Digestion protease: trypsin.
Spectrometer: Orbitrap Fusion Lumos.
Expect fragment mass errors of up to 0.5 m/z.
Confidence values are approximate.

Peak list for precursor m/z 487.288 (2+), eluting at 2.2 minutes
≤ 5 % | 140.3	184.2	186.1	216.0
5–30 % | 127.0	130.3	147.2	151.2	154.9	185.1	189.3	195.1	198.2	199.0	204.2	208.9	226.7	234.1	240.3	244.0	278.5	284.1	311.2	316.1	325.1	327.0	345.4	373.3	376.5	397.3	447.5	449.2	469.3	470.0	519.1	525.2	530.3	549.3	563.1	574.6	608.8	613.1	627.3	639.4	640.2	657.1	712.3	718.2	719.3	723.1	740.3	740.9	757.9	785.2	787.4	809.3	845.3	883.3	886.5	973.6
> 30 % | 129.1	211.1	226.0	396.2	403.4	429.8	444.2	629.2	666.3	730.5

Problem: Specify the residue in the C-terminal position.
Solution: It is lysine (K).

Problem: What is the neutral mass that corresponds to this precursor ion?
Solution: It comes to 972.561 Da, via (m/z − 1.00728) × 2.

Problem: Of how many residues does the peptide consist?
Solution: Peptide length = 9 residues.

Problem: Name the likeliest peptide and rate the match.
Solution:
  DKTGKPISK	0.99

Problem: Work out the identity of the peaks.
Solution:
ion	m/z
y1	147.2
y2	234.1
y4	444.2
y6	629.2
y7	730.5
y8++	429.8
b2	244.0
b5	530.3
b6	627.3
b7	740.3
y1-H2O	129.1
b2-H2O	226.0
b3-H2O	327.0
b8-H2O	809.3

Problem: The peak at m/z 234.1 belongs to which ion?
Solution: That peak, m/z 234.1, is y2: the last 2 residues (SK), charge 1+.

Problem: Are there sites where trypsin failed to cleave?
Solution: Cleavage was missed after K2, for a total of 1.

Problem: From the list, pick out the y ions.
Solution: y1, y2, y4, y6, y7 and y8.

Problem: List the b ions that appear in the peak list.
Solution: b2, b5, b6 and b7.